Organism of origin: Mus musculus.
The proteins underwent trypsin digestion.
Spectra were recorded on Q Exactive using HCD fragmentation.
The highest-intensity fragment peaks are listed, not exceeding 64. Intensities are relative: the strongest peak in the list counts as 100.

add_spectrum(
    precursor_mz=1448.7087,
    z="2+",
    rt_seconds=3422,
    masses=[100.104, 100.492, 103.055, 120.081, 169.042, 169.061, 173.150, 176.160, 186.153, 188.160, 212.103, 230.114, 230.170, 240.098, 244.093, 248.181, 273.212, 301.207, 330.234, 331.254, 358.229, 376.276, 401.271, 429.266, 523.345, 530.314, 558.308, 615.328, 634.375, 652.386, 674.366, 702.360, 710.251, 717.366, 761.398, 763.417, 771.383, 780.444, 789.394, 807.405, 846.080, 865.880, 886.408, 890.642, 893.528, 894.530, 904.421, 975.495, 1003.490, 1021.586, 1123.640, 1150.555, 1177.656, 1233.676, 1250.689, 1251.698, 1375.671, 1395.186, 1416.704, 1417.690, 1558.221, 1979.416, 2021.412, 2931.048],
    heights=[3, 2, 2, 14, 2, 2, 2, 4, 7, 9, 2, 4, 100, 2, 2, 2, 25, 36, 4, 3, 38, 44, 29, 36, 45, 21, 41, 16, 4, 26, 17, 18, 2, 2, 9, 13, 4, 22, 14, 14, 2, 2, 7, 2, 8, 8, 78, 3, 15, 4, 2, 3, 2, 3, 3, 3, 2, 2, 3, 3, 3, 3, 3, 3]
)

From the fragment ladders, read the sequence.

Converting the precursor at m/z 1448.7087 (2+) to neutral mass gives 2895.403 Da.

y ions, from the C-terminus, starting at water plus a proton (19.018):
y1 376.276: +357.258 = K(+229.16)
y2 523.345: +147.069 = F
y3 652.386: +129.041 = E
y4 780.444: +128.058 = Q
y5 893.528: +113.084 = L/I
y6 1021.586: +128.058 = Q
y8 1250.689: +229.103 = a mass that would fit Q + T
From the last y ion to the whole peptide (MH+): 1645.72 = an unresolved gap

From a start of one proton (1.007), the b ions read from the N-terminal end:
b1 301.207: +300.200 = A with the terminal +229.16
b2 358.229: +57.022 = G
b3 429.266: +71.037 = A
b4 558.308: +129.042 = E
b5 615.328: +57.020 = G
b6 702.360: +87.032 = S
b7 789.394: +87.034 = S
b8 904.421: +115.027 = a gap consistent with D
b9 1003.490: +99.069 = V
b10 1150.555: +147.065 = F

Between the cleavages of b 1150.555 and y 1250.689, by the precursor mass: 496.17 = an unresolved gap

Partial sequence: (tmt)-AGAEGSS[115.027]VF[496.17][229.103]QLQEFK(tmt). Read L as L or I.

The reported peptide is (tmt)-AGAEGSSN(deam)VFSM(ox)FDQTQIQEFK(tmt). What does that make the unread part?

115.027 Da is N(deam), whose residues add up to 115.027.
496.17 Da is SM(ox)FD, whose residues add up to 496.163.
229.103 Da is QT, whose residues add up to 229.106.
The peptide's calculated mass is 2895.400 Da.

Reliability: very strong, 99%
Marked peaks:
y1	376.28
y2	523.35
y3	652.39
y4	780.44
y5	893.53
y6	1021.59
y8	1250.69
b1	301.21
b2	358.23
b3	429.27
b4	558.31
b5	615.33
b6	702.36
b7	789.39
b8	904.42
b9	1003.49
b10	1150.56
y3-H2O	634.38
y4-NH3	763.42
y8-NH3	1233.68
b7-H2O	771.38
b8-H2O	886.41
a1	273.21
a2	330.23
a3	401.27
a4	530.31
a6	674.37
a7	761.40
a9	975.50
parent-CH4SO++	1416.70
int. QT-H2O	212.10
int. QT	230.11
int. DQ	244.09
Imm-F	120.08
tag ion	230.17
y5 13C	894.53
y8 13C	1251.70